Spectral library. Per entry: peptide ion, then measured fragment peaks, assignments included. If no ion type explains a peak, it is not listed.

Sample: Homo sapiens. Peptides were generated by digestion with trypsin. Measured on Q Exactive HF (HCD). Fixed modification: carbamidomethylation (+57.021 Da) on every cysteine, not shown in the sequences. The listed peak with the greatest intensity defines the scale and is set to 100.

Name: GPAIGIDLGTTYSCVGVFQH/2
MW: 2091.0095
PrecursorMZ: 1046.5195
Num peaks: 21
155.082 39 b2
156.078 60 y1
226.119 100 b3
242.150 42 AIG internal
339.207 25 b4
396.230 28 b5
399.226 21 IGID internal
431.210 47 y3
481.315 28 a6
509.306 33 b6
587.299 55 y5
624.346 27 b7
846.414 24 y7
933.439 34 y8
1038.009 21 precursor-NH3++
1096.512 26 y9
1197.563 25 y10
1355.611 58 y12
1562.763 24 b16
1583.745 47 y14
1753.844 32 y16
P(correct): 99%